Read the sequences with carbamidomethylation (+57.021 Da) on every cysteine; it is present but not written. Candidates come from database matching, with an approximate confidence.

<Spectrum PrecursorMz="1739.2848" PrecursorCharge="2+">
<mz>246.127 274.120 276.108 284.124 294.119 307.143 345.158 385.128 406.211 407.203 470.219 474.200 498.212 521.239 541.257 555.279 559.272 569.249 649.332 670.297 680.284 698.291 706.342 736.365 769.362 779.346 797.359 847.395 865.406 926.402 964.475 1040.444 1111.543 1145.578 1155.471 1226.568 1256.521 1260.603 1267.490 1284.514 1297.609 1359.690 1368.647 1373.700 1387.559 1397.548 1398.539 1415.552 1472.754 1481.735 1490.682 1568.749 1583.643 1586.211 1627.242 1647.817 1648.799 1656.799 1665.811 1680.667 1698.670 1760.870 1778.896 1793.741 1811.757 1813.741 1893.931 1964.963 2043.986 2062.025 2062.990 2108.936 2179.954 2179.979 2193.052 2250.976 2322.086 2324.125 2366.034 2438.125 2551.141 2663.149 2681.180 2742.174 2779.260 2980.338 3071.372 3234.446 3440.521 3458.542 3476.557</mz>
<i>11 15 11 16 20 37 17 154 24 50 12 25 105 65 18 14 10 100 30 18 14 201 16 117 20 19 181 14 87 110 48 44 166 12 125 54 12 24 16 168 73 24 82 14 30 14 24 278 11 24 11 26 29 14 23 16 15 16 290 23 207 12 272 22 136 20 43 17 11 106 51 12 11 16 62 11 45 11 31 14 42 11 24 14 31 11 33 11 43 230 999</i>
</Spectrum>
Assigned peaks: 307.143 (y2+); 406.211 (y3+); 521.239 (y4+); 649.332 (y5+); 736.365 (y6+); 865.406 (y7+); 964.475 (y8+); 1111.543 (y9+); 1226.568 (y10+); 1297.609 (y11+); 1368.647 (y12+); 1481.735 (y13+); 1568.749 (y14+); 1665.811 (y15+); 1778.896 (y16+); 1893.931 (y17+); 1964.963 (y18+); 2062.025 (y19+); 2193.052 (y20+); 2322.086 (y21+); 2779.260 (y25+); 385.128 (b3+); 498.212 (b4+); 569.249 (b5+); 698.291 (b6+); 797.359 (b7+); 926.402 (b8+); 1040.444 (b9+); 1155.471 (b10+); 1284.514 (b11+); 1415.552 (b12+); 1583.643 (b14+); 1698.670 (b15+); 1811.757 (b16+); 2108.936 (b19+); 2179.954 (b20+); 2366.034 (b22+); 3071.372 (b28+); 847.395 (y7-H2O+); 1648.799 (y15-NH3+); 1760.870 (y16-H2O+); 2043.986 (y19-H2O+); 3234.446 (y29-H2O+); 680.284 (b6-H2O+); 779.346 (b7-H2O+); 1267.490 (b11-NH3+); 1397.548 (b12-H2O+); 1398.539 (b12-NH3+); 1680.667 (b15-H2O+); 1793.741 (b16-H2O+); 470.219 (a4+); 541.257 (a5+); 670.297 (a6+); 769.362 (a7+); 1256.521 (a11+); 1387.559 (a12+); 3476.557 (prec+); 246.127 (CI-CO internal); 274.120 (CI internal); 284.124 (PAD internal); 345.158 (CIA internal); 474.200 (CIAE internal); 555.279 (PSLAAD internal)
Candidate: SHCIAEVENDEMPADLPSLAADFVESKDVCK via the M+1 peak
ID confidence: very strong
Modified residues: only the fixed ones | Chemical formula: C146H230N38O54S3 | Theoretical neutral mass: 3475.5582 Da | Explained intensity: 87% | Bonds covered: 27 of 30 | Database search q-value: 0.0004 | Protein: Albumin (ALB, P02768) | Organism: Homo sapiens

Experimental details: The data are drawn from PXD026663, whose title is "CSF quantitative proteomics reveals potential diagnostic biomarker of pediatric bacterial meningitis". Biological source: Homo sapiens. Recorded for this sample: material: cerebrospinal fluid. The digest was prepared with trypsin. Acquisition was done on Q Exactive. The software merged each recognised isotope cluster into one peak at charge 1.